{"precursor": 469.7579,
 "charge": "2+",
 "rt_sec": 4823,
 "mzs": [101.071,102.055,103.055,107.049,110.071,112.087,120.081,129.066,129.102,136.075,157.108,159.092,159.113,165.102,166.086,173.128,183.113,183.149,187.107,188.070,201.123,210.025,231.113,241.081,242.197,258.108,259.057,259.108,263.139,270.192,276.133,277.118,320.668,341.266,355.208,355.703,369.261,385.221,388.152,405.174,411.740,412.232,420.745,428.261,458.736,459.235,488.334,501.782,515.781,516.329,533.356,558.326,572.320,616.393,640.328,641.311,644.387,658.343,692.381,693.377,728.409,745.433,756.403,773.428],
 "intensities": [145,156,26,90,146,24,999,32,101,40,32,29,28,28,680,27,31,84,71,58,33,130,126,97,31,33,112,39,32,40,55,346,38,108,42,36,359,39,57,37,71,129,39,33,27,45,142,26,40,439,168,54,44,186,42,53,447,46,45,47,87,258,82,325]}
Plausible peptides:
  RIVFQEF (98%)
Mass error: -1.0 ppm
Cleavages seen: 5 of 6
What each peak is: {"101.071": "imm(Q)", "102.055": "imm(E)", "112.087": "imm(R-NH3)", "120.081": "imm(F)", "166.086": "y1", "242.197": "a2", "258.108": "internal-QE", "270.192": "b2", "276.133": "internal-FQ", "277.118": "y2-H2O", "341.266": "a3", "369.261": "b3", "405.174": "y3-H2O", "488.334": "a4", "516.329": "b4", "616.393": "a5", "644.387": "b5", "745.433": "a6", "756.403": "b6-NH3", "773.428": "b6"}

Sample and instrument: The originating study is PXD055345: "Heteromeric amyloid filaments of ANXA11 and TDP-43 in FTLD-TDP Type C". Biological source: Homo sapiens. Sarkosyl-insoluble filaments were extracted from cortex of individuals with FTLD-TDP Type C and analysed by chymotryptic peptide mass spectrometry. The aim was to identify the proteins that make up the filaments, including ANXA11 together with TDP-43. Runs are STAGE-tip peptide fractions from two individuals. Sample conditions: material: prefrontal cortex, sarkosyl-insoluble filament extract; clinical group: FTLD-TDP type C; extract: sarkosyl-insoluble, chymotrypsin digest; fraction: 4. The sample was digested using chymotrypsin. Acquisition details: instrument Q Exactive Plus, fragmentation HCD.